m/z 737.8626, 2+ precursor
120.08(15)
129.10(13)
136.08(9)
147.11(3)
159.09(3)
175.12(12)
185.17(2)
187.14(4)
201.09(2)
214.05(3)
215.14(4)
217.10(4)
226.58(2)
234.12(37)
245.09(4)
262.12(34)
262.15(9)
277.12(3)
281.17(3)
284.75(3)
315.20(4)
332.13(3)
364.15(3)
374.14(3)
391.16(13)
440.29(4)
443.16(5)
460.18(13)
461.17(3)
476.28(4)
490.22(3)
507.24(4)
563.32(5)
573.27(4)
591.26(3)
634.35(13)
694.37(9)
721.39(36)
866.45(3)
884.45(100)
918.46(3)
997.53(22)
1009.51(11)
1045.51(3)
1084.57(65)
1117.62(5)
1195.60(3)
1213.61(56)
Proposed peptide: NFESIYSASTLSR (high)
Modified residues: none; Molecular formula: C64H99N17O23; Calculated mass: 1473.7100 Da; Error: +0.5 ppm; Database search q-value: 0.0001; Measured neutral mass: 1473.711 Da
Annotation:
120.08(15) "F immonium"
129.10(13) "unassigned"
136.08(9) "Y immonium"
147.11(3) "unassigned"
159.09(3) "unassigned"
175.12(12) "y1"
185.17(2) "unassigned"
187.14(4) "internal-TL-CO"
201.09(2) "unassigned"
214.05(3) "unassigned"
215.14(4) "internal-TL"
217.10(4) "unassigned"
226.58(2) "unassigned"
234.12(37) "a2"
245.09(4) "b2-NH3"
262.12(34) "b2"
262.15(9) "y2"
277.12(3) "internal-FE"
281.17(3) "unassigned"
284.75(3) "unassigned"
315.20(4) "unassigned"
332.13(3) "unassigned"
364.15(3) "unassigned"
374.14(3) "b3-NH3"
391.16(13) "b3"
440.29(4) "unassigned"
443.16(5) "unassigned"
460.18(13) "b4-H2O"
461.17(3) "b4-NH3"
476.28(4) "y4"
490.22(3) "unassigned"
507.24(4) "unassigned"
563.32(5) "y5"
573.27(4) "b5-H2O"
591.26(3) "unassigned"
634.35(13) "y6"
694.37(9) "unassigned"
721.39(36) "y7"
866.45(3) "y8-H2O"
884.45(100) "y8"
918.46(3) "unassigned"
997.53(22) "y9"
1009.51(11) "unassigned"
1045.51(3) "unassigned"
1084.57(65) "y10"
1117.62(5) "unassigned"
1195.60(3) "y11-H2O"
1213.61(56) "y11"

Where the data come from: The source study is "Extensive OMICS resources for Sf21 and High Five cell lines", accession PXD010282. Species in the dataset: Spodoptera frugiperda and Trichoplusia ni. Sample conditions: strain: High Five; material: cells; extract: tryptic peptides, high pH reversed-phase prefractionated; method: MaxQuant Andromeda peak list, HCD FTMS. Protein digestion was performed with trypsin. Fragment m/z values are singly charged equivalents where a charge could be assigned, and as recorded otherwise.